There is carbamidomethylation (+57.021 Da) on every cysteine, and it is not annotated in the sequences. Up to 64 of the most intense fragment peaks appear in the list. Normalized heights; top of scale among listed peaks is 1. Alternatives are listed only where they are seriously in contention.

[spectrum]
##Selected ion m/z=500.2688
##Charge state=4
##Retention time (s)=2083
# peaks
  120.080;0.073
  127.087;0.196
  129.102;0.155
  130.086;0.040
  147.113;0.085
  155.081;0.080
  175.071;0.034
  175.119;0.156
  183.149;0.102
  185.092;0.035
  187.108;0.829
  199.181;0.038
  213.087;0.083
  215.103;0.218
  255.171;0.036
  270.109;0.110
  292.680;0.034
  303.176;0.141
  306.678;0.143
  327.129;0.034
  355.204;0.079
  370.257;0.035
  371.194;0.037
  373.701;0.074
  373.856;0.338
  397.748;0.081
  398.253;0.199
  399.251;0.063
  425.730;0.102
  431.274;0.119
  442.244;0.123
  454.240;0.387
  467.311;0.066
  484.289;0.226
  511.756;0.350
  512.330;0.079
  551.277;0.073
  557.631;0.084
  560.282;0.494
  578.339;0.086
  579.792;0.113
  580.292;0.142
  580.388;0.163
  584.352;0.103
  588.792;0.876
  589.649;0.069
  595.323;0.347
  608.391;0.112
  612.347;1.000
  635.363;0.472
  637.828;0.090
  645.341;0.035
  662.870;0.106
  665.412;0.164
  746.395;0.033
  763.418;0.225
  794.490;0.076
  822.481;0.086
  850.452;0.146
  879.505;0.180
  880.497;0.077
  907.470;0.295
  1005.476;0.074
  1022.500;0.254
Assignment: N(deam)VIRQPLGPDGSQGFKQR
Probability: 0.99
Mods: deamidation on N1; Elemental formula: C86H140N28O27; Calculated monoisotopic mass: 1997.0443 Da; Precursor mass error: +0.9 ppm; Matched intensity: 84%; From protein: SUZ RNA-binding domain-containing (SZRD1, Q7Z422); Residues: 134-151
Assigned peaks: 612.347 [b5], 588.792 [y11^2], 187.108 [a2], 560.282 [y10^2], 635.363 [y5], 454.240 [y8^2], 511.756 [y9^2], 595.323 [y16^3], 373.856 [y10^3], 907.470 [y8], 1022.500 [y9], 484.289 [b4], 763.418 [y6], 215.103 [b2], 398.253 [IRQ internal], 127.087 [GP-28 internal], 879.505 [b8], 175.119 [y1], 850.452 [y7], 306.678 [b5^2], 580.292 [y11-18^2+i], 303.176 [y2], 431.274 [y3], 579.792 [y11-18^2], 270.109 [GPD internal], 584.352 [a5], 425.730 [y7^2], 578.339 [y4], 822.481 [b7], 557.631 [y15^3], 213.087 [PD internal], 155.081 [GP internal], 355.204 [b6^2], 794.490 [a7], 373.701 [y6-17^2], 1005.476 [y9-17], 120.080 [immonium F], 551.277 [y10-18^2], 645.341 [y12^2], 185.092 [PD-28 internal], 327.129 [GPDG internal], 746.395 [y6-17]

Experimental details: The biological material was derived from Homo sapiens. The technique used to fragment the peptides was HCD.